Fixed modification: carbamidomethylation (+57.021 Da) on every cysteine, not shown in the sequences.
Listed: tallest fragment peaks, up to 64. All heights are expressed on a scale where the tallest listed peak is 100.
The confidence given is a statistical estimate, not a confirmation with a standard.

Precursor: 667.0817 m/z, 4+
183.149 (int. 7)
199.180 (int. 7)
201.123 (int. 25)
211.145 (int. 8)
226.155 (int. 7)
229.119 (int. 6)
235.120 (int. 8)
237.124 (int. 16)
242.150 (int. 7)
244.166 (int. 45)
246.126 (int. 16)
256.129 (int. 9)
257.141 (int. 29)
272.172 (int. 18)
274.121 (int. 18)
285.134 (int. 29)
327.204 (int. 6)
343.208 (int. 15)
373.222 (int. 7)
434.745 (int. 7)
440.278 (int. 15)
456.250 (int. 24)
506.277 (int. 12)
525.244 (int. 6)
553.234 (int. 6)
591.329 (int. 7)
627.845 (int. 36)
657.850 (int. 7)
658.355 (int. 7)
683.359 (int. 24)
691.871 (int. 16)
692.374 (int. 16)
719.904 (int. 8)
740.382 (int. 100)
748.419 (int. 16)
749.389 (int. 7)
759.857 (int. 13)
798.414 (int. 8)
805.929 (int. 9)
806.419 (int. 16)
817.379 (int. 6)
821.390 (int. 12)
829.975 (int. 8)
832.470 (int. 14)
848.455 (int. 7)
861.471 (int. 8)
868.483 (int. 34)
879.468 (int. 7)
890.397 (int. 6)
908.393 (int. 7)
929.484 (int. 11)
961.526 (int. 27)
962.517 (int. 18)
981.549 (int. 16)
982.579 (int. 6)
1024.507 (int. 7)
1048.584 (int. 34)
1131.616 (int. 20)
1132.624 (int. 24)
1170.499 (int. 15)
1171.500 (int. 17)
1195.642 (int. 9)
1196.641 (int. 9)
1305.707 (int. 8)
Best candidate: TPGVTYSDSFDLQCIIKPHYPAR, secure, 99%
Elemental formula: C120H181N31O36S; Monoisotopic mass: 2664.3006 Da; Precursor error: -1.1 ppm; Backbone bonds with an ion: 12 of 22; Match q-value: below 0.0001; Taxon: Mus musculus
What each peak is: b3 256.129, y3 343.208, y7++ 434.745, b5 456.250, y4 506.277, y10++ 627.845, y11-NH3++ 683.359, y11++ 691.871, y11++ isotope 692.374, y6 740.382, y12++ 748.419, y13++ 805.929, y7 868.483, y14++ 879.468, b9-H2O 890.397, b9 908.393, y8 981.549, b11 1170.499, b11 isotope 1171.500

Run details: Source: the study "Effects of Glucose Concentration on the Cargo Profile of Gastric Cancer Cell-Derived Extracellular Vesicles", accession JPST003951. Sampled organism(s): Mus musculus. Protease used: trypsin. Measured on Q Exactive.